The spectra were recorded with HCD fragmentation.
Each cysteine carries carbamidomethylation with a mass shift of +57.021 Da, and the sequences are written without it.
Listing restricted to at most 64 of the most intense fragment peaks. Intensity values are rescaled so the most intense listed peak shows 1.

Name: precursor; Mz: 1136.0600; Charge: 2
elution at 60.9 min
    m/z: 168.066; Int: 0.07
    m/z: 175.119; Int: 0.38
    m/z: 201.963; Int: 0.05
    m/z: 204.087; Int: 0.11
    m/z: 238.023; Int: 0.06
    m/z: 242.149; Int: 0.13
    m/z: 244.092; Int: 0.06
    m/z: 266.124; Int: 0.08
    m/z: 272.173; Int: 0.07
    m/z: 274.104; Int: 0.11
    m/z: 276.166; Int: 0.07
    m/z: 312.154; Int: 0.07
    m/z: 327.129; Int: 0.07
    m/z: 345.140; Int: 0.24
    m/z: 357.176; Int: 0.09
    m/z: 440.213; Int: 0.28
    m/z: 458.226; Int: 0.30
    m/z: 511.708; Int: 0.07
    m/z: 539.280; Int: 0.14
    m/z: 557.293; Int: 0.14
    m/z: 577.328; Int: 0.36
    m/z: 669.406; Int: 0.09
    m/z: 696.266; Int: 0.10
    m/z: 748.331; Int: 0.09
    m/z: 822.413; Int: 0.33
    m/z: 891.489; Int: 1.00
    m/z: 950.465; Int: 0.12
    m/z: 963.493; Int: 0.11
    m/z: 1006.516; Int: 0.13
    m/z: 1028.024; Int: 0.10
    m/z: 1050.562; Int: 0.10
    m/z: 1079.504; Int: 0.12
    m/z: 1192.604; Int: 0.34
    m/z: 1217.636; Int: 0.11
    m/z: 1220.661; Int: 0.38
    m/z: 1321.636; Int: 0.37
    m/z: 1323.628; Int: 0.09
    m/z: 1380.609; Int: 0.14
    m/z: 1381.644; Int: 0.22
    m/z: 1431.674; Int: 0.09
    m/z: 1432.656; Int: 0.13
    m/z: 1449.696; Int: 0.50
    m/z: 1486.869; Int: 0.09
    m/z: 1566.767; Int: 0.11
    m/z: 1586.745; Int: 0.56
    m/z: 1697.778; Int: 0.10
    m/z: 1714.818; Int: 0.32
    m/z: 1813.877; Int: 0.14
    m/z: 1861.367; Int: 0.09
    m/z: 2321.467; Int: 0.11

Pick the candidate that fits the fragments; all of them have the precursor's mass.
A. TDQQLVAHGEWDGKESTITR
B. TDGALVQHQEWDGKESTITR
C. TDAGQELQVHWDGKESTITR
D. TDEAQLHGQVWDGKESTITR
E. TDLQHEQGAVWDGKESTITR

It is B, TDGALVQHQEWDGKESTITR. b and y ions matched: 13 for A, 20 for B, 10 for C, 10 for D and 11 for E.

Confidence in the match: very strong
Matched peaks: 175.119 -> y1+, 242.149 -> internal GAL, 244.092 -> internal DGA, 266.124 -> internal QH, 274.104 -> b3+, 276.166 -> y2+, 327.129 -> b4-H2O+, 345.140 -> b4+, 357.176 -> internal DGAL, 440.213 -> b5-H2O+, 458.226 -> b5+, 539.280 -> b6-H2O+, 557.293 -> b6+, 577.328 -> y5+, 822.413 -> b8+, 891.489 -> y8+, 950.465 -> b9+, 1006.516 -> y9+, 1028.024 -> y18++, 1079.504 -> b10+, 1192.604 -> y10+, 1321.636 -> y11+, 1380.609 -> b12+, 1431.674 -> y12-H2O+, 1432.656 -> y12-NH3+, 1449.696 -> y12+, 1586.745 -> y13+, 1697.778 -> y14-NH3+, 1714.818 -> y14+, 1813.877 -> y15+